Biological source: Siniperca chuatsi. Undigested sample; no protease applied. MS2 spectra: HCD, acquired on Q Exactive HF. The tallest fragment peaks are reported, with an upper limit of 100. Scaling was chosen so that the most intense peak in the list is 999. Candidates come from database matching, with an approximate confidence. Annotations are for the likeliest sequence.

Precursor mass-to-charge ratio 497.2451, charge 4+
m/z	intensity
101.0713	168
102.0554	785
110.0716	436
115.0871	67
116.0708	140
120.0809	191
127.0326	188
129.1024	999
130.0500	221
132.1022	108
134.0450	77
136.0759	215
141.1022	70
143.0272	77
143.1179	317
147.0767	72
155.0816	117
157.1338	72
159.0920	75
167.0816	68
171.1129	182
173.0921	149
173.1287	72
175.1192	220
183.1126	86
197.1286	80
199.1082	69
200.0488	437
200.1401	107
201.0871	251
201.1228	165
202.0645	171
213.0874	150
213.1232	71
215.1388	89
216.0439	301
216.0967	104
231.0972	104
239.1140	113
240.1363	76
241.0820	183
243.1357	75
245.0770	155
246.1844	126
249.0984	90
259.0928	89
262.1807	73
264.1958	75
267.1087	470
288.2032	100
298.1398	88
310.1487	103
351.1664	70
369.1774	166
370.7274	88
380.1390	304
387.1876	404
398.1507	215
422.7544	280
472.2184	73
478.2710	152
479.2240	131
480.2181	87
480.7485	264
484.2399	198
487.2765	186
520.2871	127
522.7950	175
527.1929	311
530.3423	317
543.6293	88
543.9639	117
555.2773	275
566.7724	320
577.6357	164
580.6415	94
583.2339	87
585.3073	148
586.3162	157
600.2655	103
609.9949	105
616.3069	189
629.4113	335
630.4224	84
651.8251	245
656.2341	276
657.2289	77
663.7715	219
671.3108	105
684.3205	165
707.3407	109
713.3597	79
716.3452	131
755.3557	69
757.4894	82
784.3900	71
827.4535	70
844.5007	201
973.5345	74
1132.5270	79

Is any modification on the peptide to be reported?
None.

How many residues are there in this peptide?
17 residues.

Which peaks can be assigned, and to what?
102.0554 → immonium E
134.0450 → y1+
159.0920 → immonium W
240.1363 → b2-H2O+
245.0770 → y2-H2O+
369.1774 → b3-H2O+
387.1876 → b3+
480.7485 → y7++
484.2399 → b4+
555.2773 → b5+
566.7724 → y9++
616.3069 → y10++
651.8251 → y11++
684.3205 → b6+
707.3407 → y12-H2O++
716.3452 → y12++
755.3557 → b7+

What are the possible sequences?
KEEPAEAVGDWRKNIED
Posterior probability: 99%
Likely interfering peptide: HEMEEAQERADIAESQVNKLR/5 at m/z 497.45, with y1+ 175.1192, b2+ 267.1087, y2+ 288.2032, b3+ 398.1507, b4+ 527.1929, y4+ 530.3423, y5+ 629.4113, b5+ 656.2341, y7+ 844.5007